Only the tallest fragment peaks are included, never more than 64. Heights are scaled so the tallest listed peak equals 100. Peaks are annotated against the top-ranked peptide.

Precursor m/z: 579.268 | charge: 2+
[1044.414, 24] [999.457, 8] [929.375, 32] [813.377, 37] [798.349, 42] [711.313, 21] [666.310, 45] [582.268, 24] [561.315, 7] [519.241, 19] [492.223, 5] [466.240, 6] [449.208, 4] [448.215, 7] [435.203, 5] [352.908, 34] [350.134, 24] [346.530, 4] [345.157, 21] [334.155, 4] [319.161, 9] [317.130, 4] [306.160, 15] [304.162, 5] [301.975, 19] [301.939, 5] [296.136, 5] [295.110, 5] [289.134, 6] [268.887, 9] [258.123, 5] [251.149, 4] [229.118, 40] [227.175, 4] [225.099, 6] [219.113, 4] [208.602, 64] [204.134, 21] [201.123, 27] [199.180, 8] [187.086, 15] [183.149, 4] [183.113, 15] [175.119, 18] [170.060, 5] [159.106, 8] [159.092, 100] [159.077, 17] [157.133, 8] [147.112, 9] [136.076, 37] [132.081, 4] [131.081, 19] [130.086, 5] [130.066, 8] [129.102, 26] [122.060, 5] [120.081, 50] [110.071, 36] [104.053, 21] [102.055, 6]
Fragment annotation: 102.06 = immonium E | 120.08 = immonium F | 129.10 = y1-H2O | 130.09 = y1-NH3 | 131.08 = a2 | 147.11 = y1 | 159.08 = b2 | 159.09 = immonium W | 204.13 = y2 | 319.16 = y3 | 345.16 = b3 | 492.22 = b4 | 519.24 = y5 | 666.31 = y6 | 813.38 = y7 | 999.46 = y8
Plausible peptides: {"SAWFFAEDGK": 0.99}
Formula: C55H72N12O16
Backbone bonds with an ion: 7 of 9
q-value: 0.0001
Neutral mass: 1156.521 Da
Residues whose order the peaks leave open: S1-A2, A6-E7
Likely interfering peptide: LDMSEFMER, 2+, precursor 579.25. Ions: 175.12 = y1 | 229.12 = b2 | 304.16 = y2 | 435.20 = y3 | 582.27 = y4 | 711.31 = y5 | 798.35 = y6 | 1044.41 = y8

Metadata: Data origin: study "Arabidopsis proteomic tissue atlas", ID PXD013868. Species sampled: Arabidopsis thaliana. The sample: strain: Columbia-0; genotype: wild type. Digestion was done with trypsin. Run on Q Exactive HF, fragmented with HCD.